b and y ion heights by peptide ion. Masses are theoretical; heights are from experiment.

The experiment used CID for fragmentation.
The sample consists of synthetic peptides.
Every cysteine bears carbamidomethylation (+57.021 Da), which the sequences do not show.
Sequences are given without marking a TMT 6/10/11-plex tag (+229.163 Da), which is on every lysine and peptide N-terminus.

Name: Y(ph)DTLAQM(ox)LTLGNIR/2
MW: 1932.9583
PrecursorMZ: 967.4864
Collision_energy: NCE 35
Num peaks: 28
288.203 3 y2
393.745 2 y7^2
402.246 6 y3
459.267 30 y4
473.200 20 b1
531.292 2 y9^2
572.352 21 y5
588.227 100 b2
673.399 38 y6
689.274 9 b3
731.390 3 y13^2
786.483 25 y7
802.359 31 b4
873.396 53 b5
933.519 19 y8
1001.454 39 b6
1061.577 19 y9
1132.614 30 y10
1148.490 12 b7
1245.698 14 y11
1261.574 17 b8
1346.746 62 y12
1362.621 4 b9
1461.773 10 y13
1475.705 6 b10
1532.727 6 b11
1646.770 6 b12
1759.854 14 b13

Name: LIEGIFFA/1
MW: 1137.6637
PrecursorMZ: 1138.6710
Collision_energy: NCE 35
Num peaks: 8
343.254 8 b1
456.338 23 b2
585.381 20 b3
642.402 34 b4
755.486 74 b5
796.424 2 y7
902.555 100 b6
1049.623 85 b7

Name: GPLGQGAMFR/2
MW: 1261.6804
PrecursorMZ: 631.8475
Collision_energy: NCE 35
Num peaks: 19
287.192 42 b1
322.187 9 y2
384.244 6 b2
440.229 1 y8^2
453.228 9 y3
488.755 7 y9^2
497.328 42 b3
524.265 7 y4
554.350 28 b4
581.286 32 y5
682.409 38 b5
709.345 12 y6
739.430 39 b6
766.366 51 y7
810.467 100 b7
879.451 10 y8
941.508 93 b8
976.503 78 y9
1088.576 49 b9